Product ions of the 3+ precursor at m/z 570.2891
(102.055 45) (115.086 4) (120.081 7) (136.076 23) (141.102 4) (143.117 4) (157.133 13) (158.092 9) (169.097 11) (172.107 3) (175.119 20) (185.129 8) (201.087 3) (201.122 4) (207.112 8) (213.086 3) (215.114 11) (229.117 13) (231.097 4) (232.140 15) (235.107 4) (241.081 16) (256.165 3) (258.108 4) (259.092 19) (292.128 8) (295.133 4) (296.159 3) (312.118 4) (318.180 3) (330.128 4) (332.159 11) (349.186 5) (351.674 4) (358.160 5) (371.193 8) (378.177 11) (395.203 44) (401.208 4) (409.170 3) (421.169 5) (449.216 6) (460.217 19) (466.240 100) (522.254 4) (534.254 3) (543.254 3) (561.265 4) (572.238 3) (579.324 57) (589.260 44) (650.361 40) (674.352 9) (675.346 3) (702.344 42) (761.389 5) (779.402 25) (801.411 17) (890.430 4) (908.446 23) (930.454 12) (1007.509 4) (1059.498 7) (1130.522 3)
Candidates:
- PAYQELVEEAIAYGR [0.99]
Modified residues: none
Molecular formula: C77H117N19O25
Error: -0.8 ppm
Bond coverage: 13 of 14
Taxon: Homo sapiens
Order not shown by the fragments: P1-A2
Ions assigned:
102.055: imm. E
136.076: imm. Y
141.102: a2
157.133: internal AI-CO
158.092: y1-NH3
169.097: b2
175.119: y1
185.129: internal AI
201.087: internal EA
201.122: internal VE-CO
207.112: internal AY-CO
215.114: y2-NH3
229.117: internal VE
231.097: internal EE-CO
232.140: y2
235.107: internal AY
241.081: internal EE-H2O
256.165: internal AIA
258.108: internal QE
259.092: internal EE
292.128: internal YQ
312.118: internal EEA-H2O
330.128: internal EEA
332.159: b3
358.160: internal VEE
371.193: internal QEL
378.177: y3-NH3
395.203: y3
421.169: internal YQE
449.216: y4-NH3
460.217: b4
466.240: y4
534.254: internal YQEL
561.265: a5
572.238: b5-NH3
579.324: y5
589.260: b5
650.361: y6
674.352: a6
702.344: b6
761.389: y7-H2O
779.402: y7
801.411: b7
890.430: y8-H2O
908.446: y8
930.454: b8
1007.509: y9
1059.498: b9

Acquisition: organism=Homo sapiens. The sample: run type: fraction series; strain: HCCLM3; material: cells; health: hepatocellular carcinoma; method: Q Exactive, data-dependent LC-MS/MS. Fragmentation was carried out by HCD.